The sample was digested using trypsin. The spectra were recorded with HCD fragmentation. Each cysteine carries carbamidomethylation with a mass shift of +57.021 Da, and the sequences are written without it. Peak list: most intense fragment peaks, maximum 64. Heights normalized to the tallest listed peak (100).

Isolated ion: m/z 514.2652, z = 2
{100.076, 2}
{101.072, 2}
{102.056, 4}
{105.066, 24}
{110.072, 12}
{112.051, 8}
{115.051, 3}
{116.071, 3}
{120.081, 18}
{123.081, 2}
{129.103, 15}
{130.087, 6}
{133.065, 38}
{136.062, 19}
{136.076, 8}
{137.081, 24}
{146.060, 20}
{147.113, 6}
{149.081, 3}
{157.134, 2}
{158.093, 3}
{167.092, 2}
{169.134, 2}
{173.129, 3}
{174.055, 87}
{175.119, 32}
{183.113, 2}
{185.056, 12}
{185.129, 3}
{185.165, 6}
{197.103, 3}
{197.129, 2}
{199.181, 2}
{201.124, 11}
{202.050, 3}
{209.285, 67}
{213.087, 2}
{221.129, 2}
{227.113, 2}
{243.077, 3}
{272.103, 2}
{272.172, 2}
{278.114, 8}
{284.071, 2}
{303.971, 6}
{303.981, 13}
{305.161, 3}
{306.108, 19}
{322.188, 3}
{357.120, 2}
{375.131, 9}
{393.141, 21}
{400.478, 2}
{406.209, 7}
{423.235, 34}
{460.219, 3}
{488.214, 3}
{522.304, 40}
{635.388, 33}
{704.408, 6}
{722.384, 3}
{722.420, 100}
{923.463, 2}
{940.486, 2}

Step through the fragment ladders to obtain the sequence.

At charge 2+, a precursor m/z of 514.2652 gives a neutral mass of 1026.516 Da.

Reading the y ions from the C-terminus, with water plus a proton (19.018) as the start:
y1 175.119: +156.101 = R
y2 322.188: +147.069 = F
y3 423.235: +101.047 = T
y4 522.304: +99.069 = V
y5 635.388: +113.084 = L/I
y6 722.420: +87.032 = S
y? 940.486: +218.066 = a gap, perhaps A + M(+15.99), or M + S
Gap between the last y ion and the whole peptide (MH+): 87.04 = S

b series read N-terminus first; origin at a proton (1.007):
b? 306.108: +305.101 = an unread stretch
b? 393.141: +87.033 = S

Sequence with mass gaps: S[218.066]SLVTFR. L = Leu or Ile.

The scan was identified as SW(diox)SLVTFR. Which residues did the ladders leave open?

218.066: W(diox), 218.069 by calculation
Its calculated mass is 1026.513 Da, and the precursor gives 1026.516.

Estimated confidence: 90%
Peak annotations: 120.081 = imm. F | 158.093 = y1-NH3 | 173.129 = SL-CO internal | 175.119 = y1 | 183.113 = SL-H2O internal | 201.124 = SL internal | 278.114 = a2 | 305.161 = y2-NH3 | 306.108 = b2 | 322.188 = y2 | 375.131 = b3-H2O | 393.141 = b3 | 406.209 = y3-NH3 | 423.235 = y3 | 488.214 = b4-H2O | 522.304 = y4 | 635.388 = y5 | 704.408 = y6-H2O | 722.420 = y6 | 923.463 = y7-NH3 | 940.486 = y7